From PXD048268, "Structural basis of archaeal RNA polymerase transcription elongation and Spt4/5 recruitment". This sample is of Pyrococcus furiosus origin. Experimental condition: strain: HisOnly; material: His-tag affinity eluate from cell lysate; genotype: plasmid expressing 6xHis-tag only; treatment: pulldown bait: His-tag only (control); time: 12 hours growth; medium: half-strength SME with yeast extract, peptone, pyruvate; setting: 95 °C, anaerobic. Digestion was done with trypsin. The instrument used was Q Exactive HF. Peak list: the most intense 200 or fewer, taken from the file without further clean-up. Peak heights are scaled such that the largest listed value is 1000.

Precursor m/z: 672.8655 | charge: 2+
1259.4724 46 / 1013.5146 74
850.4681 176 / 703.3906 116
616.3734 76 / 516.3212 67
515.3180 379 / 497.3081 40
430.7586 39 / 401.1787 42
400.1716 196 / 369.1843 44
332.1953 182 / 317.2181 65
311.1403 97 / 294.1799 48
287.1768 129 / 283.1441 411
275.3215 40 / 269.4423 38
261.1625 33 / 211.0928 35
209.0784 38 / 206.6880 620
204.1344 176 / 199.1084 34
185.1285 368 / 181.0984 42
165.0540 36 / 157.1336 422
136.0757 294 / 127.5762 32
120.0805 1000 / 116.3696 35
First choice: ALFYFSTPTIGK
P(correct): 99%
Mods: none
Calculated mass: 1343.7125 Da
Share of listed intensity explained: 72%
Protein match: CRISPR system Cmr subunit Cmr3 (cmr3, Q8U1S7)
Location: 226-237
Protein's organism: Pyrococcus furiosus
Neutral mass: 1343.716 Da
Residues whose order the peaks leave open: A1-L2, P8-T9, G11-K12
Peak labels:
204.1344  y2+
317.2181  y3+
515.3180  y5+
616.3734  y6+
703.3906  y7+
850.4681  y8+
185.1285  b2+
332.1953  b3+
497.3081  y5-H2O+
157.1336  a2+
181.0984  int TP-H2O
199.1084  int TP
283.1441  int FY-CO
311.1403  int FY
120.0805  imm F
136.0757  imm Y
516.3212  y5+ isotope